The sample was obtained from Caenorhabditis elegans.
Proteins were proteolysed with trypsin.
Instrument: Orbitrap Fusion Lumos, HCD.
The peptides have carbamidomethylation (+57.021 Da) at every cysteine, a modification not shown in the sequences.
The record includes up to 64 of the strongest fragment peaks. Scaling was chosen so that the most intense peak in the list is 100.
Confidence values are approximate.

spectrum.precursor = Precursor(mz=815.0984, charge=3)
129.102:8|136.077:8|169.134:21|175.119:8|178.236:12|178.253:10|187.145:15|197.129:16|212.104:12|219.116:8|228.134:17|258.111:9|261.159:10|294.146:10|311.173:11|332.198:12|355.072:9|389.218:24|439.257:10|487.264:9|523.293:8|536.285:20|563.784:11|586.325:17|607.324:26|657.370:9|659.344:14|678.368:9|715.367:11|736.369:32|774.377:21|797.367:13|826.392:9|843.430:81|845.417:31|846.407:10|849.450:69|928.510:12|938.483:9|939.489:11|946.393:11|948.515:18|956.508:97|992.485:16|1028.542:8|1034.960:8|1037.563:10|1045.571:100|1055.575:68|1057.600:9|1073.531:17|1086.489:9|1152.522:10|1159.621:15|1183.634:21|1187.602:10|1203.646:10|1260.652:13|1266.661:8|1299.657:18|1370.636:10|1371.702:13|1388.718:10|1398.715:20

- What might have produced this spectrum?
  KGGTLEEQIVQTNPVLEAFGNAK, confident

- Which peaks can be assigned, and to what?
  * 129.10 = y1-H2O
* 169.13 = internal PV-CO
* 197.13 = internal PV
* 212.10 = internal NP
* 228.13 = internal VQ
* 258.11 = internal EQ
* 311.17 = internal NPV
* 332.20 = y3
* 389.22 = y4
* 439.26 = internal PVLE
* 523.29 = y10(2+)
* 536.29 = y5
* 586.33 = b6
* 607.32 = y6
* 715.37 = b7
* 736.37 = y7
* 826.39 = b8-NH3
* 843.43 = b8
* 849.45 = y8
* 928.51 = a9
* 938.48 = b9-H2O
* 939.49 = b9-NH3
* 948.52 = y9
* 956.51 = b9
* 1028.54 = y10-NH3
* 1037.56 = b10-H2O
* 1045.57 = y10
* 1055.58 = b10
* 1159.62 = y11
* 1183.63 = b11
* 1260.65 = y12
* 1266.66 = b12-H2O
* 1371.70 = y13-NH3
* 1388.72 = y13
* 1398.72 = b13
Likely interfering peptide: EM[Oxidation]IGDQQQVVIIDLADTANPTR [z=3] - y1 175.12, y4 487.26, y7 774.38, y8 845.42, b8 946.39, y10 1073.53